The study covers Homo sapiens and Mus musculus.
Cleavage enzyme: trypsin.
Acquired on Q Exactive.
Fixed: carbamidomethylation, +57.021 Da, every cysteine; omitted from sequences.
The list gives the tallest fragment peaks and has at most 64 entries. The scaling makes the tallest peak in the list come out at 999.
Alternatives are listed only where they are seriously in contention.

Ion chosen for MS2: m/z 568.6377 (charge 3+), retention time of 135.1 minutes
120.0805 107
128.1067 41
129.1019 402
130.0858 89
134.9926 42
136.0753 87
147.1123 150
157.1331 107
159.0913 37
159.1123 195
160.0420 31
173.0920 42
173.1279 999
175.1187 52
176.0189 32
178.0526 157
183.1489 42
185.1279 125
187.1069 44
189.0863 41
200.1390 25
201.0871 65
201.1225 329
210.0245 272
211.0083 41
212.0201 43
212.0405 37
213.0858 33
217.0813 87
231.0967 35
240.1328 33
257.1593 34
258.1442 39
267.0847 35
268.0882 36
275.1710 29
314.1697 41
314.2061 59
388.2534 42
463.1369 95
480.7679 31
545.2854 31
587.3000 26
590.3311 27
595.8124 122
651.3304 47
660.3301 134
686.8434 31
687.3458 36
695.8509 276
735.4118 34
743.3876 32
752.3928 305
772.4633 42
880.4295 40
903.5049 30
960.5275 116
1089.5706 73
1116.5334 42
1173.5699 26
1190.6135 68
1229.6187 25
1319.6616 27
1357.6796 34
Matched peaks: y1 (147.1123) | y2 (275.1710) | y3 (388.2534) | y6 (772.4633) | y7 (903.5049) | y8 (960.5275) | y8++ (480.7679) | y9 (1089.5706) | y9++ (545.2854) | y10 (1190.6135) | y10++ (595.8124) | y11 (1319.6616) | y11++ (660.3301) | y12++ (695.8509) | y13++ (752.3928) | b2 (201.1225) | b3 (314.2061) | y1-H2O (129.1019) | y1-NH3 (130.0858) | y2-H2O (257.1593) | y2-NH3 (258.1442) | y10-NH3++ (587.3000) | y11-H2O++ (651.3304) | y12-H2O++ (686.8434) | y12-NH3++ (687.3458) | y13-H2O++ (743.3876) | a2 (173.1279) | internal-LA-CO (157.1331) | internal-AE-CO (173.0920) | internal-LA (185.1279) | internal-AE (201.0871) | internal-ET-H2O (213.0858) | internal-ET (231.0967) | internal-LAE (314.1697)
Top hit: SILAETEGMLRDLQK [near certain, 99%]
Mods: none
Elemental formula: C72H126N20O25S
Calculated monoisotopic mass: 1702.8924 Da
Precursor error: -0.6 ppm
Backbone bonds with an ion: 11 of 14
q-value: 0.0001
Taxon: Homo sapiens
Neutral mass: 1702.891 Da
Residues the ladder does not order: S1-I2, L10-D12